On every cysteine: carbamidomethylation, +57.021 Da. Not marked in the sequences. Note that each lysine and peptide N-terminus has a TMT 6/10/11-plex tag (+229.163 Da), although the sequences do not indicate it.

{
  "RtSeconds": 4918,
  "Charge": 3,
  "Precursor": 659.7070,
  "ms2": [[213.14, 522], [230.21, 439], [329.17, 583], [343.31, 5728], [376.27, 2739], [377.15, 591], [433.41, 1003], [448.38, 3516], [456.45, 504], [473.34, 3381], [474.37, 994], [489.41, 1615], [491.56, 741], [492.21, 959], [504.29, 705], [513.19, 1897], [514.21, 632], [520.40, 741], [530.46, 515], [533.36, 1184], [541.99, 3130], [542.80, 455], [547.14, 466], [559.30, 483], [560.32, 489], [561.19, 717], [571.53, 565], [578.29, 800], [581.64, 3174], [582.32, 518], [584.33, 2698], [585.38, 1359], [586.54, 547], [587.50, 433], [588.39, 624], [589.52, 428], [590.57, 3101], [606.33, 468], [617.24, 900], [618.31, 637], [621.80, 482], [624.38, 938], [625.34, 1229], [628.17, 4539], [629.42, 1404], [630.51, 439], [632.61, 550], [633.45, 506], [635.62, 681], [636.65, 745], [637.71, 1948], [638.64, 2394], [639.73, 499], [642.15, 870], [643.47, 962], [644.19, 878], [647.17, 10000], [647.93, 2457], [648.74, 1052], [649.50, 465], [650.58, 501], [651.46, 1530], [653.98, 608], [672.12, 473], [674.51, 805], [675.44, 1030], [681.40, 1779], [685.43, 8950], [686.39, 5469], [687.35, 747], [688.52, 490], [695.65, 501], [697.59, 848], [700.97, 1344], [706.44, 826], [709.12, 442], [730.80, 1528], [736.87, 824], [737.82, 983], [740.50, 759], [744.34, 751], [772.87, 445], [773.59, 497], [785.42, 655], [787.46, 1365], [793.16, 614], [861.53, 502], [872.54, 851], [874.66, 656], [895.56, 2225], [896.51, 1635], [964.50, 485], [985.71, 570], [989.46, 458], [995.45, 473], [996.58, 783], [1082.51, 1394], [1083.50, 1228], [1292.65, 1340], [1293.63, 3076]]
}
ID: VPSAPGQESPIPDPK
Posterior probability: 0.99
Formula: C83[13C]8H147N19[15N]2O27; Theoretical neutral mass: 1976.0984 Da; Cleavages seen: 11 of 14; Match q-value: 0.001; Organism: Homo sapiens; Residues the ladder does not order: P2-S3, G6-E8
Peak labels: 376.27 y1; 473.34 y2; 588.39 y3; 685.43 y4; 343.31 y4^2; 895.56 y6; 448.38 y6^2; 492.21 y7^2; 697.59 y11^2; 329.17 b1; 513.19 b3; 584.33 b4; 681.40 b5; 995.45 b8; 1082.51 b9; 541.99 b9^2; 590.57 b10^2; 1292.65 b11; 647.17 b11^2; 489.41 b8-H2O^2; 581.64 b10-H2O^2; 377.15 y1 isotope; 474.37 y2 isotope; 514.21 b3 isotope; 585.38 b4 isotope; 896.51 y6 isotope

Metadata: Material from Homo sapiens was analysed. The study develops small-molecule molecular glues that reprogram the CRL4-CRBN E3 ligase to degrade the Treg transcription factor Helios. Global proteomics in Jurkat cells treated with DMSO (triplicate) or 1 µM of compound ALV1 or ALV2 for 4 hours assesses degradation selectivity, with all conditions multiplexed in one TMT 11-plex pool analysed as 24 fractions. The sample: run type: fraction series; strain: Jurkat; material: cells; health: T-cell acute lymphoblastic leukemia cell line; time: 4 hours; tmt channels: vehicle (DMSO) x3, ALV1 1 µM, ALV2 1 µM; fraction: 6. Peptides were generated by digestion with trypsin. Acquisition: CID on Orbitrap Fusion Lumos. Fragment tolerance: 0.5 m/z.